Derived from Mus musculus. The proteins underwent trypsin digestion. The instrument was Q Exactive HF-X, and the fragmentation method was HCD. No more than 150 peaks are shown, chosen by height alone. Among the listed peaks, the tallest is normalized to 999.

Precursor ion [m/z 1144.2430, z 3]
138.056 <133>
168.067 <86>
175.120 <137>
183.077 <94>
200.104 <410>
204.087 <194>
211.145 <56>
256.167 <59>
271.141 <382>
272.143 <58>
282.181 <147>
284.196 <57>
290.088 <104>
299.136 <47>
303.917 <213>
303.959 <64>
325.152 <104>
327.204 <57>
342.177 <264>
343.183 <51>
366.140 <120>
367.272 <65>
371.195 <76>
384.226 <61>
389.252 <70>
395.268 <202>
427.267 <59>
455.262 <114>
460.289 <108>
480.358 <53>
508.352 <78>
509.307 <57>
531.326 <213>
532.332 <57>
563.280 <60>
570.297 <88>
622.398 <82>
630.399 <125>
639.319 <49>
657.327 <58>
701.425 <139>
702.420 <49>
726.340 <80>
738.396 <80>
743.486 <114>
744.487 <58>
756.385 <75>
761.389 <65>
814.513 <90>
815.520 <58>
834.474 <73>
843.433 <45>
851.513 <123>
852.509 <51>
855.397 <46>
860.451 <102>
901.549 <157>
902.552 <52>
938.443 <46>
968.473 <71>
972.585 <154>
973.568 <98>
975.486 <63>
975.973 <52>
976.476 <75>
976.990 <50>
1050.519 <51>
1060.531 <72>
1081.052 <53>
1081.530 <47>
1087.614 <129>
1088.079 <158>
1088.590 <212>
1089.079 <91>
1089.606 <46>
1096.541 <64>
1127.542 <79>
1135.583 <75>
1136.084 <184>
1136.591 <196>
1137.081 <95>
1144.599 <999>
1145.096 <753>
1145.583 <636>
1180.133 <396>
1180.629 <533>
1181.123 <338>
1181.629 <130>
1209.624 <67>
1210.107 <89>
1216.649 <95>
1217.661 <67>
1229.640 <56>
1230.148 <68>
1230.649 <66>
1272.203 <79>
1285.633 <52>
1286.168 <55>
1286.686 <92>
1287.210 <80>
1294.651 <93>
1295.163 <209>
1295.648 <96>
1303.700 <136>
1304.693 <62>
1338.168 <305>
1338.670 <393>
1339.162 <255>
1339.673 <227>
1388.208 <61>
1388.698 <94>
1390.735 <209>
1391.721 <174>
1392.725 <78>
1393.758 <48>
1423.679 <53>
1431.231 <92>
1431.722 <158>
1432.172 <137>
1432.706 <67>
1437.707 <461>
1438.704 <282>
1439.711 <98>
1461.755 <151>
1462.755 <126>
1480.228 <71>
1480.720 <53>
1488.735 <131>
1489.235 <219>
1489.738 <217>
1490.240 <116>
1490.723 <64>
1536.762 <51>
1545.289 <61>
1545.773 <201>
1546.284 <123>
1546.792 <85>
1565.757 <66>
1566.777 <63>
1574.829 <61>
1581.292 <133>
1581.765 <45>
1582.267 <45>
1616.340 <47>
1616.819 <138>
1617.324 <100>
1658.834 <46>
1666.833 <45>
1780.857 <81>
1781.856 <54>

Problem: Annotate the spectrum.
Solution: y1 +R = 175.120 | y3 +LT = 389.252 | y4 +A = 460.289 | y5 +A = 531.326 | y6 +V = 630.399 | y7 +L = 743.486 | y8 +A = 814.513 | y9 +S = 901.549 | y10 +A = 972.585 | y11 +D = 1087.614 | y12 +E = 1216.649 | y13 +S = 1303.700 | y14 +S = 1390.735 | y15 +A = 1461.755 | y16 +L = 1574.829 | y21^2+ = 1081.052 | y23^2+ +EQ = 1209.624 | y25^2+ +GL = 1294.651 | y26^2+ +S = 1338.168 | y28^2+ +SV = 1431.231 | y29^2+ +D = 1488.735 | y30^2+ +L = 1545.289 | y32^2+ +AA = 1616.340 | b2 +AQ = 200.104 | b3 +A = 271.141 | b4 +A = 342.177 | b5 +L = 455.262 | b6 +D = 570.297 | b7 +S = 657.327 | b8 +V = 756.385 | b9 +S = 843.433 | b16 = 1565.757 | y13-NH3 = 1286.686 | y17-H2O^2+ = 860.451 | y19-NH3^2+ = 975.486 | y22-H2O^2+ = 1136.084 | y25-H2O^2+ = 1285.633 | y29-NH3^2+ = 1480.228 | y30-NH3^2+ = 1536.762 | b2-NH3 = 183.077 | b4-NH3 = 325.152 | b7-H2O = 639.319 | b19-H2O^2+ = 976.476 | b19-NH3^2+ = 976.990 | a5 = 427.267 | internal-AAL = 256.167 | internal-ALV = 284.196 | internal-LEQ = 371.195 | internal-QAAL = 384.226 | b3 13C = 272.143 | b4 13C = 343.183 | y5 13C = 532.332 | y7 13C = 744.487 | y8 13C = 815.520 | y9 13C = 902.552 | y22-H2O^2+ 13C = 1136.591 | y12 13C = 1217.661 | y25^2+ 13C = 1295.163 | y13 13C = 1304.693 | y26^2+ 13C = 1338.670 | y26^2+ 13C2 = 1339.162 | y26^2+ 13C3 = 1339.673 | y28^2+ 13C = 1431.722 | y15 13C = 1462.755 | y29-NH3^2+ 13C = 1480.720 | y29^2+ 13C = 1489.235 | y29^2+ 13C2 = 1489.738 | y29^2+ 13C3 = 1490.240

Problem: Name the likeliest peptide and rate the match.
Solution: AQAALDSVSGLEQGHTQYLASSEDASALVAALTR - 99%

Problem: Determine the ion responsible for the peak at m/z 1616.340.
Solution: m/z 1616.340 is assigned as y32^2+, that is, the last 32 residues (AALDSVSGLEQGHTQYLASSEDASALVAALTR), charge 2+.

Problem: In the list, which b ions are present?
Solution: b2, b3, b4, b5, b6, b7, b8, b9 and b16.

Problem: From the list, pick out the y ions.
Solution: y1, y3, y4, y5, y6, y7, y8, y9, y10, y11, y12, y13, y14, y15, y16, y21, y23, y25, y26, y28, y29, y30 and y32.

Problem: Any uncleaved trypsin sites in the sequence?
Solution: None present.